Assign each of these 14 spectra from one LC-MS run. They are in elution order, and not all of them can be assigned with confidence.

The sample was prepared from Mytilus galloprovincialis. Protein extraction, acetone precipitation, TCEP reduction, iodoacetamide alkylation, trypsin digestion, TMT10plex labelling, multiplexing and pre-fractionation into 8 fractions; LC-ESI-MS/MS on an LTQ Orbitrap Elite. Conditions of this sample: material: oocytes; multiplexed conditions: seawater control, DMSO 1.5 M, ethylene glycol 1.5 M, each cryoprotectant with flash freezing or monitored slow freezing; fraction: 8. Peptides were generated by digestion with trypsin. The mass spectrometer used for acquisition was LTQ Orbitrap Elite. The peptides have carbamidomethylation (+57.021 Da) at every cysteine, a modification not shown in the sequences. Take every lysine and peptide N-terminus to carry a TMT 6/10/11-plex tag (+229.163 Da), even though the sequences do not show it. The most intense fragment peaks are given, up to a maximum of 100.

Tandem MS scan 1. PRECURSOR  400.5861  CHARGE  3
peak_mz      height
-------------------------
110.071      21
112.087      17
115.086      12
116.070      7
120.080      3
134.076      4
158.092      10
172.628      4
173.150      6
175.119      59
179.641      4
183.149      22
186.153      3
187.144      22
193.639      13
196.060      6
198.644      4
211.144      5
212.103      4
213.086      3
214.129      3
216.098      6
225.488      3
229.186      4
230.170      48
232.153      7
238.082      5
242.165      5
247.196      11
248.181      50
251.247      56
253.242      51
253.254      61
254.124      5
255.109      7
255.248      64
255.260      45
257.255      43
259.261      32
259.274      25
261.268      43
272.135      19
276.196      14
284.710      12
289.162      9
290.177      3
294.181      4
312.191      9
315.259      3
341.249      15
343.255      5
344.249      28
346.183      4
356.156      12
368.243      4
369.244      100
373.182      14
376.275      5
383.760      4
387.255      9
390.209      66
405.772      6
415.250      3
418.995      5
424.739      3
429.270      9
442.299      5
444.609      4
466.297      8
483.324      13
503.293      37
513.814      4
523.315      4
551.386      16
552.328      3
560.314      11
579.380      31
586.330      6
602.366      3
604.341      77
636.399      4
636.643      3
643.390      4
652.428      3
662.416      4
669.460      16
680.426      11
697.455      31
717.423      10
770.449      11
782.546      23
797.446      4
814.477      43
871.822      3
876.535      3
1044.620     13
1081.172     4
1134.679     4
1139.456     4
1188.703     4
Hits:
1) RPITITNR	90%
Modified residues: only the fixed ones; Formula: C49[13C]4H95N16[15N]O14; Mass error: +1.3 ppm; Intensity explained: 36%; Bond coverage: 7 of 7; Precursor neutral mass: 1198.736 Da
Identified fragments: 112.087 (imm(R-NH3)); 158.092 (y1-NH3+); 175.119 (y1+); 193.639 (b1++); 230.170 (cleaved tag); 242.165 (b2++); 272.135 (y2-NH3+); 289.162 (y2+); 294.181 (PIT-H2O internal); 312.191 (PIT internal); 373.182 (y3-NH3+); 390.209 (y3+); 405.772 (b5++); 429.270 (ITIT internal); 466.297 (b2-NH3+); 483.324 (b2+); 503.293 (y4+); 579.380 (b3-NH3+); 586.330 (y5-H2O+); 604.341 (y5+); 669.460 (a4+); 680.426 (b4-NH3+); 697.455 (b4+); 717.423 (y6+); 797.446 (y7-NH3+); 814.477 (y7+)

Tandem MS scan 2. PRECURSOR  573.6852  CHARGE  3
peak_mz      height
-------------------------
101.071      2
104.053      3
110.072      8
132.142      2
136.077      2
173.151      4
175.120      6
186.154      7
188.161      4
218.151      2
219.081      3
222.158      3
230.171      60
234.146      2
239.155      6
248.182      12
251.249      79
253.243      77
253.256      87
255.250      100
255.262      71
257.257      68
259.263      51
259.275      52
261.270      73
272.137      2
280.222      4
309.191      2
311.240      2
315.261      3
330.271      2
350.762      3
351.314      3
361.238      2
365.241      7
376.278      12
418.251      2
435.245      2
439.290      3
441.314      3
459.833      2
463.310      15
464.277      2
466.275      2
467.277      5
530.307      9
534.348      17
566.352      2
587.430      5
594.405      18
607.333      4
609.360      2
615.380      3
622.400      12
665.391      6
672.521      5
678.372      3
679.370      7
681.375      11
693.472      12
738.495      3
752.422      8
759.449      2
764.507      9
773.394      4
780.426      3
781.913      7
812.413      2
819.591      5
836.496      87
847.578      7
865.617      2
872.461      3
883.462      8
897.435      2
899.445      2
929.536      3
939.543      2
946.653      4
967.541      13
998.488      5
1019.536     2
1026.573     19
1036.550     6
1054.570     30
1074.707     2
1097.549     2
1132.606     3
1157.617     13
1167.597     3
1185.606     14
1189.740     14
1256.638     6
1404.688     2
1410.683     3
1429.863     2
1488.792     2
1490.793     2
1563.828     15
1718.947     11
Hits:
1) KLFVQDLQNR	90%
Modified residues: only the fixed ones; Formula: C72[13C]8H133N19[15N]2O20; Mass error: +5.4 ppm; Intensity explained: 10%; Bond coverage: 7 of 9; Precursor neutral mass: 1718.034 Da
Identified fragments: 101.071 (imm(Q)); 175.120 (y1+); 230.171 (cleaved tag); 272.137 (y2-NH3+); 350.762 (b2++); 530.307 (y4+); 587.430 (b1+); 672.521 (a2+); 773.394 (y6+); 819.591 (a3+); 847.578 (b3+); 872.461 (y7+); 946.653 (b4+); 1019.536 (y8+); 1074.707 (b5+); 1132.606 (y9+); 1189.740 (b6+)

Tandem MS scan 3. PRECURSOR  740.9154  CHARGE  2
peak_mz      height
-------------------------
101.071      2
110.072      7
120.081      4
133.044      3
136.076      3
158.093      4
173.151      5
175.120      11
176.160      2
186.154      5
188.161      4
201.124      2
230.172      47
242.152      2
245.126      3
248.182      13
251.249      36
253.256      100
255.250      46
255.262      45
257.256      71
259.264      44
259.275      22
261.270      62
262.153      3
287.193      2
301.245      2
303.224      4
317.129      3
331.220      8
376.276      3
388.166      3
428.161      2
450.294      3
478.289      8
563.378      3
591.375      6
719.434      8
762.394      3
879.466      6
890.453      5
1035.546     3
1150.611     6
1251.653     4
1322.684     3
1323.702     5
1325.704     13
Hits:
1) TFIQCVGAISR	90%
Modified residues: only the fixed ones; Formula: C62[13C]4H110N17[15N]O18S; Mass error: +6.2 ppm; Intensity explained: 22%; Bond coverage: 8 of 10; Precursor neutral mass: 1479.816 Da
Identified fragments: 101.071 (imm(Q)); 120.081 (imm(F)); 133.044 (imm(C(cam))); 158.093 (y1-NH3+); 175.120 (y1+); 230.172 (cleaved tag); 245.126 (y2-NH3+); 262.153 (y2+); 303.224 (a1+); 331.220 (b1+); 450.294 (a2+); 478.289 (b2+); 563.378 (a3+); 591.375 (b3+); 719.434 (b4+); 762.394 (y7+); 879.466 (b5+); 890.453 (y8+); 1035.546 (b7+); 1150.611 (y10+)

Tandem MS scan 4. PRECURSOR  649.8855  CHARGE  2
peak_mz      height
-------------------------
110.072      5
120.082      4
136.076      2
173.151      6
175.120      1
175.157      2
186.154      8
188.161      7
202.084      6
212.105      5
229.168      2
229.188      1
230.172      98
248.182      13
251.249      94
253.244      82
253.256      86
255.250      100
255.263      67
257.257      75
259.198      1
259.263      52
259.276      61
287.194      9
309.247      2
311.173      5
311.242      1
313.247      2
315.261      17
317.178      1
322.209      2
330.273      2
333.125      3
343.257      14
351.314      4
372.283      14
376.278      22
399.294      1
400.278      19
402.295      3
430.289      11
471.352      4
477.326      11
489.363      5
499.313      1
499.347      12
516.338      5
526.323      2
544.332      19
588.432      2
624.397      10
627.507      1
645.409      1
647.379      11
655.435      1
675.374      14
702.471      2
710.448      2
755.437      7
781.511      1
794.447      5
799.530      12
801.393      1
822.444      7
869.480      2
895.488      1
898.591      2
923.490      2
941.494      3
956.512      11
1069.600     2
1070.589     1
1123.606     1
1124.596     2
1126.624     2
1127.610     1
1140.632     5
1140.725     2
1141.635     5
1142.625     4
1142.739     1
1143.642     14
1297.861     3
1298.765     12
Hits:
1) LSNMFTK	90%
Modified residues: only the fixed ones; Formula: C53[13C]8H101N11[15N]2O15S; Mass error: +7.3 ppm; Intensity explained: 26%; Bond coverage: 6 of 6; Precursor neutral mass: 1297.756 Da
Identified fragments: 120.082 (imm(F)); 230.172 (cleaved tag); 315.261 (a1+); 343.257 (b1+); 376.278 (y1+); 402.295 (a2+); 430.289 (b2+); 477.326 (y2+); 516.338 (a3+); 526.323 (b3-H2O+); 544.332 (b3+); 624.397 (y3+); 647.379 (a4+); 675.374 (b4+); 755.437 (y4+); 794.447 (a5+); 822.444 (b5+); 869.480 (y5+); 923.490 (b6+); 956.512 (y6+); 1298.765 (precursor+)

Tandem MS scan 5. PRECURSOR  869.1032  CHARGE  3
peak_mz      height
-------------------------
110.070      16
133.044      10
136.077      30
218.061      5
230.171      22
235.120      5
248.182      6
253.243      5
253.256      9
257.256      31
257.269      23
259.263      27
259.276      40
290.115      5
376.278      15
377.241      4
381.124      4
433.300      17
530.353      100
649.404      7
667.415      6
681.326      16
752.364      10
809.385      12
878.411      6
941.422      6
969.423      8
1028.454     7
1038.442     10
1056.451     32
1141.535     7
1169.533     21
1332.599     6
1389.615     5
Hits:
1) FCGSAGCSLYGCYLLHPGK	99%
Modified residues: only the fixed ones; Formula: C110[13C]8H179N27[15N]2O31S3; Mass error: +7.1 ppm; Intensity explained: 71%; Bond coverage: 13 of 18; Precursor neutral mass: 2604.288 Da
Identified fragments: 110.070 (imm(H)); 133.044 (imm(C(cam))); 136.077 (imm(Y)); 218.061 (CG internal); 230.171 (cleaved tag); 235.120 (HP internal); 376.278 (y1+); 377.241 (b1+); 381.124 (YGC internal); 433.300 (y2+); 530.353 (y3+); 649.404 (y4-H2O+); 667.415 (y4+); 681.326 (b4+); 752.364 (b5+); 809.385 (b6+); 941.422 (a7+); 969.423 (b7+); 1028.454 (a8+); 1038.442 (b8-H2O+); 1056.451 (b8+); 1141.535 (a9+); 1169.533 (b9+); 1332.599 (b10+); 1389.615 (b11+)

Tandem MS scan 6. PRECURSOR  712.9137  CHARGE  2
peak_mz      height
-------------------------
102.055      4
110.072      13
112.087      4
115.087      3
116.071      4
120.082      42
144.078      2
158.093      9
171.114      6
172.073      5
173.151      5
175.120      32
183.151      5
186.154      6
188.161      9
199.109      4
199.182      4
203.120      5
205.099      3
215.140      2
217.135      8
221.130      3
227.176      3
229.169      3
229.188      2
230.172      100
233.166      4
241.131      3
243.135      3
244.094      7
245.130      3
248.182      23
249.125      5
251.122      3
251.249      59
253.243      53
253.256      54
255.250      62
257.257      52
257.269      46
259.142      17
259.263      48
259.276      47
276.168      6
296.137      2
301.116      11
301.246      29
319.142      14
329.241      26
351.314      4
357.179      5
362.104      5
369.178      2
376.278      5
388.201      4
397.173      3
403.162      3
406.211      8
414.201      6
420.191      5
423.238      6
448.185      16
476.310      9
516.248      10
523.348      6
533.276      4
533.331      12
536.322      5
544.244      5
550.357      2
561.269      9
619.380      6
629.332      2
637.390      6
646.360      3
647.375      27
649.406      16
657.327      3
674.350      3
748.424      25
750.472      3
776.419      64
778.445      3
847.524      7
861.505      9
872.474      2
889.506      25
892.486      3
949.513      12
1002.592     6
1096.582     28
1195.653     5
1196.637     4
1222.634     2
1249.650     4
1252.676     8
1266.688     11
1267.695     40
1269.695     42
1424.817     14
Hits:
1) VFGNELLFTR	99%
Modified residues: only the fixed ones; Formula: C64[13C]4H106N15[15N]O17; Mass error: +7.2 ppm; Intensity explained: 44%; Bond coverage: 9 of 9; Precursor neutral mass: 1423.813 Da
Identified fragments: 102.055 (imm(E)); 112.087 (imm(R-NH3)); 120.082 (imm(F)); 158.093 (y1-NH3+); 175.120 (y1+); 230.172 (cleaved tag); 259.142 (y2-NH3+); 276.168 (y2+); 301.116 (GNE internal); 301.246 (a1+); 319.142 (FGN internal); 329.241 (b1+); 357.179 (NEL internal); 406.211 (y3-NH3+); 414.201 (GNEL internal); 423.238 (y3+); 448.185 (FGNE internal); 476.310 (b2+); 533.331 (b3+); 536.322 (y4+); 619.380 (a4+); 647.375 (b4+); 649.406 (y5+); 748.424 (a5+); 776.419 (b5+); 778.445 (y6+); 861.505 (a6+); 872.474 (b6-NH3+); 889.506 (b6+); 892.486 (y7+); 949.513 (y8+); 1002.592 (b7+); 1096.582 (y9+); 1424.817 (precursor+)

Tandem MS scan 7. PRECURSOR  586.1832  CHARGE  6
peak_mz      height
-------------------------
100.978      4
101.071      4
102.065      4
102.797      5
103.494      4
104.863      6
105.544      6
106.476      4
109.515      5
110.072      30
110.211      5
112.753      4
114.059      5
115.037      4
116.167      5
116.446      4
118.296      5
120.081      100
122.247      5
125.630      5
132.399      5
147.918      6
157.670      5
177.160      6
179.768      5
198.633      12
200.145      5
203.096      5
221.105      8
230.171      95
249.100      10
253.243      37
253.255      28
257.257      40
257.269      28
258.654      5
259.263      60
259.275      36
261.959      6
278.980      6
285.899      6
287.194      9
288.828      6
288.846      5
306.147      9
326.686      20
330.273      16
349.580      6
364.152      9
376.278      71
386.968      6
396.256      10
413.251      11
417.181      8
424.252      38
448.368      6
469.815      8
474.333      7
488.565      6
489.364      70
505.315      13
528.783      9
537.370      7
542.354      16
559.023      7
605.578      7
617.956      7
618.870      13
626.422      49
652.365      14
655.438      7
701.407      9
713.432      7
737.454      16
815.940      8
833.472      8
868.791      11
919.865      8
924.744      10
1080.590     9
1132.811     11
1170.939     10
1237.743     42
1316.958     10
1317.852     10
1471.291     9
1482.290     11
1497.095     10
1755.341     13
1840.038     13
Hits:
1) GHLDKLDPSKITAFESAFLQHIK	90%
Modified residues: only the fixed ones; Formula: C151[13C]16H267N35[15N]4O42; Mass error: +5.2 ppm; Intensity explained: 49%; Bond coverage: 8 of 22; Precursor neutral mass: 3511.056 Da
Identified fragments: 101.071 (imm(Q)); 110.072 (imm(H)); 120.081 (imm(F)); 230.171 (cleaved tag); 287.194 (b1+); 306.147 (SAF internal); 326.686 (b4++); 364.152 (FES internal); 376.278 (y1+); 396.256 (a2+); 413.251 (b7+++); 424.252 (b2+); 489.364 (y2+); 505.315 (b5++); 542.354 (PSK internal); 626.422 (y3+); 652.365 (b4+); 655.438 (PSKI internal); 701.407 (DKLD internal); 737.454 (y4-NH3+); 1237.743 (b7+)

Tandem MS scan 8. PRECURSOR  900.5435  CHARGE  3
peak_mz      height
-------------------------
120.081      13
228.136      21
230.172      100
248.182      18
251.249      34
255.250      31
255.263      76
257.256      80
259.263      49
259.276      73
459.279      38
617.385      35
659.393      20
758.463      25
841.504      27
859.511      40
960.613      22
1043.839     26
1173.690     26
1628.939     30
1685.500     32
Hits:
1) ASAISVTVLNVIEGPVFRPGSK	90%
Modified residues: only the fixed ones; Formula: C117[13C]8H209N29[15N]2O34; Mass error: +11.1 ppm; Intensity explained: 43%; Bond coverage: 7 of 21; Precursor neutral mass: 2698.609 Da
Identified fragments: 120.081 (imm(F)); 230.172 (cleaved tag); 459.279 (b3+); 617.385 (y4+); 659.393 (b5+); 758.463 (b6+); 841.504 (b7-H2O+); 859.511 (b7+); 1173.690 (y9+); 1628.939 (y13+)

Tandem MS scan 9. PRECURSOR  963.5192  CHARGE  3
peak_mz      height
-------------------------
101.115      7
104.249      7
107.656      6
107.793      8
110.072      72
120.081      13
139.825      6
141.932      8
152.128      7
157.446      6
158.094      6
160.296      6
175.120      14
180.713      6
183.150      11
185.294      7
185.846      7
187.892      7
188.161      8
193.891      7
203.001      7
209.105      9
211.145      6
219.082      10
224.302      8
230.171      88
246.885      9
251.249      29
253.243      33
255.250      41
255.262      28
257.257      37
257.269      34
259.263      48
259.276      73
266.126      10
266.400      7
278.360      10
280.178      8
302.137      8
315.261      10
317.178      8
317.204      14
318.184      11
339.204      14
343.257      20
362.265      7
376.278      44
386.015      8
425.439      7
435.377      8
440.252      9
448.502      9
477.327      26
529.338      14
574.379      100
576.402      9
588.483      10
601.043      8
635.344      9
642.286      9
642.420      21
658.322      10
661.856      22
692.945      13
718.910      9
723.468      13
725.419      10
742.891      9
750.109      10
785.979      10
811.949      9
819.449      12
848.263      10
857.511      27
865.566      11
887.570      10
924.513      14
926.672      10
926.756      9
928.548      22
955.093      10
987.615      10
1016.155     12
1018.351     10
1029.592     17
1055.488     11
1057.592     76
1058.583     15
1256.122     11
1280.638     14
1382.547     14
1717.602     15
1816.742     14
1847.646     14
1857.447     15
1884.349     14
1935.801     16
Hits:
1) IWITNAEHAGLFMVMANADPTK	90%
Modified residues: only the fixed ones; Formula: C125[13C]8H208N30[15N]2O35S2; Mass error: +7.9 ppm; Intensity explained: 36%; Bond coverage: 10 of 21; Precursor neutral mass: 2887.536 Da
Identified fragments: 110.072 (imm(H)); 120.081 (imm(F)); 230.171 (cleaved tag); 266.126 (HAG internal); 315.261 (a1+); 318.184 (GLF internal); 343.257 (b1+); 376.278 (y1+); 477.327 (y2+); 529.338 (b2+); 574.379 (y3+); 642.420 (b3+); 661.856 (b10++); 857.511 (b5+); 928.548 (b6+); 1029.592 (a7+); 1057.592 (b7+)

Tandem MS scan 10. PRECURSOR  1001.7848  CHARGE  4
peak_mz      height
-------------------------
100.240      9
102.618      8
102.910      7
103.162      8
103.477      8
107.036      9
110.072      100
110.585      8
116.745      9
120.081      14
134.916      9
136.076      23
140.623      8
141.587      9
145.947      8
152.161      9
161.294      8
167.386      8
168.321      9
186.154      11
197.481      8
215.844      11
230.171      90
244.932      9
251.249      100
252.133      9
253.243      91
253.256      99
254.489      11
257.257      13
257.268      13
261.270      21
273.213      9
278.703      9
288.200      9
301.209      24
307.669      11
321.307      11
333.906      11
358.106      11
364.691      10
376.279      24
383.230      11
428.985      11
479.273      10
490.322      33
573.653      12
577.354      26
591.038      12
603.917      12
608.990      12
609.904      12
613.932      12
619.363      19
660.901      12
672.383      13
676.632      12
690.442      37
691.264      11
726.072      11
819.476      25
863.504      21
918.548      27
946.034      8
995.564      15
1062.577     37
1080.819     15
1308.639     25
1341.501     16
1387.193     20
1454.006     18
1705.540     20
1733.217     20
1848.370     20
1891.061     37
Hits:
1) AIYIIDGTKYEYVLNMNHVMDGWSIENK	90%
Modified residues: only the fixed ones; Formula: C174[13C]12H286N39[15N]3O51S2; Mass error: +6.7 ppm; Intensity explained: 35%; Bond coverage: 11 of 27; Precursor neutral mass: 4003.110 Da
Identified fragments: 110.072 (imm(H)); 136.076 (imm(Y)); 230.171 (cleaved tag); 273.213 (a1+); 301.209 (b1+); 376.279 (y1+); 490.322 (y2+); 577.354 (b3+); 619.363 (y3+); 690.442 (b4+); 819.476 (y5+); 863.504 (b11++); 918.548 (b6+); 1062.577 (y7+); 1308.639 (y9+)

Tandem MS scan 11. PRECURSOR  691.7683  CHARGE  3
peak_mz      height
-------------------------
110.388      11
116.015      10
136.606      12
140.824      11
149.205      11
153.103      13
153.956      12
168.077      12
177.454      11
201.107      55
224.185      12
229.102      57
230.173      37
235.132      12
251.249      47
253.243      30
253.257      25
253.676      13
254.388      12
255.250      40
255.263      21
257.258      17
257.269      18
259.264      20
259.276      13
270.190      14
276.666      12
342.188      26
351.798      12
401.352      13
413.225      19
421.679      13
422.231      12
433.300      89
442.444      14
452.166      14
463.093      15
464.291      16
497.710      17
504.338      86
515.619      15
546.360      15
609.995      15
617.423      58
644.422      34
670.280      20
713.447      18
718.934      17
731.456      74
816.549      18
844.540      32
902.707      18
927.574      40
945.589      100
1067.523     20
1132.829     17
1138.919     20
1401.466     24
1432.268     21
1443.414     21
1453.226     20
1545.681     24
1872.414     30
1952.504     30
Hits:
1) TISLSLTPMLAVIAGK	90%
Modified residues: only the fixed ones; Formula: C89[13C]8H171N19[15N]2O25S; Mass error: +7.0 ppm; Intensity explained: 39%; Bond coverage: 7 of 15; Precursor neutral mass: 2072.283 Da
Identified fragments: 230.173 (cleaved tag); 342.188 (PML internal); 413.225 (PMLA internal); 433.300 (y2+); 504.338 (y3+); 617.423 (y4+); 644.422 (b4+); 713.447 (b5-H2O+); 731.456 (b5+); 816.549 (a6+); 844.540 (b6+); 927.574 (b7-H2O+); 945.589 (b7+)

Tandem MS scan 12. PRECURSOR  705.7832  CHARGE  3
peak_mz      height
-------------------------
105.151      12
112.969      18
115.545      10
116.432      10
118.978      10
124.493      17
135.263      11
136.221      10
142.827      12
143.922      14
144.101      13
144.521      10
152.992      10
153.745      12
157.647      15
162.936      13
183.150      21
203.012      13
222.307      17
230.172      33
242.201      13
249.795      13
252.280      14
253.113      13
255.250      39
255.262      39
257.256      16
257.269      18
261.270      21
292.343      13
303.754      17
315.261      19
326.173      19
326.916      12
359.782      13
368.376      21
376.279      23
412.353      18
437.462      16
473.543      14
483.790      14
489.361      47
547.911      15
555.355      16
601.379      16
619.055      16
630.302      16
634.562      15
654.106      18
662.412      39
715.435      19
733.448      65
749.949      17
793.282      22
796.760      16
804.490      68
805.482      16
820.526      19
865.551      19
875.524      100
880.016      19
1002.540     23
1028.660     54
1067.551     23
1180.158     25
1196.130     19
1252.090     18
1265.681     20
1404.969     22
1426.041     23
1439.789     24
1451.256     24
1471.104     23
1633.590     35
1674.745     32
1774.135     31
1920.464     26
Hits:
1) IFATAAALVPLDTLIK	90%
Modified residues: only the fixed ones; Formula: C95[13C]8H173N19[15N]2O25; Mass error: +7.4 ppm; Intensity explained: 29%; Bond coverage: 7 of 15; Precursor neutral mass: 2114.328 Da
Identified fragments: 230.172 (cleaved tag); 315.261 (a1+); 326.173 (PLD internal); 376.279 (y1+); 489.361 (y2+); 662.412 (b4+); 715.435 (b5-H2O+); 733.448 (b5+); 804.490 (b6+); 875.524 (b7+); 1028.660 (y7+)

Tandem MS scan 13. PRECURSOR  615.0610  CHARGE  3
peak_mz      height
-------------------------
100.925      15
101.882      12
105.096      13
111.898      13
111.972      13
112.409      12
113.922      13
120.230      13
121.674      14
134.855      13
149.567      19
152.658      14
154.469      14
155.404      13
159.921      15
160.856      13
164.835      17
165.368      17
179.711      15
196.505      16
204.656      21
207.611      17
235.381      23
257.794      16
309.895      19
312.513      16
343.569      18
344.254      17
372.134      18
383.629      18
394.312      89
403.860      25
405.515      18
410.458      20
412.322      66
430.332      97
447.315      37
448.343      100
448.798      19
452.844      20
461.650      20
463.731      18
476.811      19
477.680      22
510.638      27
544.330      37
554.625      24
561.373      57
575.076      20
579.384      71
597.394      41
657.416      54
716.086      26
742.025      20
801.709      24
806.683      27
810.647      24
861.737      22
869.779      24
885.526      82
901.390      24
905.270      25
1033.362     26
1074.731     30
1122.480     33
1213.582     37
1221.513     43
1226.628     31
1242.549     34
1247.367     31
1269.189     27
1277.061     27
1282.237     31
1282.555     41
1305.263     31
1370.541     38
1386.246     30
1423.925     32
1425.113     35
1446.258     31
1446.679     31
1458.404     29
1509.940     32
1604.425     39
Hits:
1) SINILDILTALAK	80%
Precursor neutral mass: 1842.161 Da
Identified fragments: 447.315 (y2+); 544.330 (b3+); 657.416 (b4+); 885.526 (b6+); 1509.940 (y12-NH3+)

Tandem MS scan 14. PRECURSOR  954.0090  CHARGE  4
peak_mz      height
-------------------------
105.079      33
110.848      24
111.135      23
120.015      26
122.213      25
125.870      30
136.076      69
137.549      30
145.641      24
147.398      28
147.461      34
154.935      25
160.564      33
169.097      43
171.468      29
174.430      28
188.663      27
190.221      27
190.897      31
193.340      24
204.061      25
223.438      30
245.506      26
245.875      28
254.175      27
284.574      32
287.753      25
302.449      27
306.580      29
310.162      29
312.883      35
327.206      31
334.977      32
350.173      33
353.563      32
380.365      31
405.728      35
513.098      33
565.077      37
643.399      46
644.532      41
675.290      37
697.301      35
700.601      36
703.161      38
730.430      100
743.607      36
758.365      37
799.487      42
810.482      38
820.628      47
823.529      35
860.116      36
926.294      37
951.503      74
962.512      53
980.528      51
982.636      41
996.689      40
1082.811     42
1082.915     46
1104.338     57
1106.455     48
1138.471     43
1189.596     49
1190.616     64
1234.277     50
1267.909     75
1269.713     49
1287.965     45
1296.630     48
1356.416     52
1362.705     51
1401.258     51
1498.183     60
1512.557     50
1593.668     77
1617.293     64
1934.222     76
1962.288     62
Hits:
1) VLSNSYSVLLGNTATLECVITASPAASIVQWYR	60%
Precursor neutral mass: 3812.007 Da
Identified fragments: 136.076 (imm(Y)); 643.399 (b4+); 730.430 (b5+); 951.503 (y7+); 962.512 (b7-H2O+); 980.528 (b7+); 1190.616 (y10+)